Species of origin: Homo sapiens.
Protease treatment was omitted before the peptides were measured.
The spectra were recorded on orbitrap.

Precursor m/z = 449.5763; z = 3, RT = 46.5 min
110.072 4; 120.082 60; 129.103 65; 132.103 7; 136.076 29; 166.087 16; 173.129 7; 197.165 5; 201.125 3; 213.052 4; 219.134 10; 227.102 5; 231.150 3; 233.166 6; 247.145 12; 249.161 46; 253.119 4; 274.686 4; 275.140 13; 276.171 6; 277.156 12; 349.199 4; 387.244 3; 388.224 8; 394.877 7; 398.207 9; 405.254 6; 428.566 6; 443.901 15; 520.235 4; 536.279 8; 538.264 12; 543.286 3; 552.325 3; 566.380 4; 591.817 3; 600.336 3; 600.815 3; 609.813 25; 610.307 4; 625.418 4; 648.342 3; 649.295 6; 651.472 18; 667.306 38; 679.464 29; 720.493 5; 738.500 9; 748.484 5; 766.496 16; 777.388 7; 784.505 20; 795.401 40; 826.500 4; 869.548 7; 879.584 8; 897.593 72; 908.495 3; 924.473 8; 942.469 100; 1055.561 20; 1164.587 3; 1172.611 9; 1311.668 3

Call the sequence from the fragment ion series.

The 3+ precursor at m/z 449.5763 corresponds to a neutral mass of 1345.707 Da.

The y-ion series, read from the C-terminus, with a start of 19.018 (water plus a proton):
y1 166.087: +147.069 = F
y2 253.119: +87.032 = S
y4 538.264: +285.145 = possibly E + R, or V + W
y5 667.306: +129.042 = E
y6 795.401: +128.095 = K
y7 942.469: +147.068 = F
y8 1055.561: +113.092 = L/I
Gap between the last y ion and the whole peptide (MH+): 291.15 = possibly K + Y

Take a proton (1.007) as the start and read the b series from the N-terminus:
b ion 405.254: +404.247 = a gap (residues unknown)
b ion 552.325: +147.071 = F

Putting the steps together: [291.15]LFKE[285.145]SF. This is not a full sequence. Each L may be isoleucine.

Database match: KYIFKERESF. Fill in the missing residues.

291.15 = KY (calculated 291.158)
285.145 = RE (calculated 285.144)
The peptide's calculated mass is 1345.703 Da.

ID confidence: near certain
Annotated peaks: 120.082 imm. F; 136.076 imm. Y; 166.087 y1; 249.161 internal-YI-CO; 253.119 y2; 275.140 b2-NH3; 276.171 internal-FK; 277.156 internal-YI; 387.244 b3-H2O; 388.224 b3-NH3; 398.207 y6++; 405.254 b3; 443.901 parent-NH3+++; 538.264 y4; 543.286 internal-KERE; 552.325 b4; 600.815 y9-H2O++; 609.813 y9++; 649.295 y5-H2O; 667.306 y5; 777.388 y6-H2O; 795.401 y6; 942.469 y7; 1055.561 y8